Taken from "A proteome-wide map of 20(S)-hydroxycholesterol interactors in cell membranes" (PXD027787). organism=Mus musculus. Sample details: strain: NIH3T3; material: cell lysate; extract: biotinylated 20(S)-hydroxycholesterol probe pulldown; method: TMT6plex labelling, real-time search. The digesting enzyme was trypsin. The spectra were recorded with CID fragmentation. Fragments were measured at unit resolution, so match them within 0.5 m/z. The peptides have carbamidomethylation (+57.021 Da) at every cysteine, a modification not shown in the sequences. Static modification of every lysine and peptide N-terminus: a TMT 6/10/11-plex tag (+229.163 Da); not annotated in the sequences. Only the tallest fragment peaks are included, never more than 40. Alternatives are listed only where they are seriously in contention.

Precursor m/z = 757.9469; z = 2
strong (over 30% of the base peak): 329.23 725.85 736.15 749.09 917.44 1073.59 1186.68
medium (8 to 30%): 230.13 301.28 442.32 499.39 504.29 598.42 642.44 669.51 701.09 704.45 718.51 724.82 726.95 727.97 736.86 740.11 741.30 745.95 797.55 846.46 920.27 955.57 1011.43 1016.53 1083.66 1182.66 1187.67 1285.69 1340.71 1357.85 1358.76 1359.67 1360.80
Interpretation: VIGVAQGTQVTGR (prob. 99%)
Modified residues: only the fixed ones
Calculated mass: 1513.8779 Da
Share of listed intensity explained: 62%
Source protein: Proliferation-associated protein 2G4 (Pa2g4, P50580)
Location: 126-138
Measured neutral mass: 1513.879 Da
Specificity: one end was not made by the enzyme
Order not fixed by the main ion series: G7-T8, T11-G12
Explained peaks:
718.51 → y7
846.46 → y8
917.44 → y9
1016.53 → y10
1073.59 → y11
1186.68 → y12
329.23 → b1
442.32 → b2
499.39 → b3
598.42 → b4
669.51 → b5
797.55 → b6
955.57 → b8
1083.66 → b9
1182.66 → b10
1340.71 → b12
301.28 → a1
749.09 → precursor-18^2
1187.67 → y12 M+1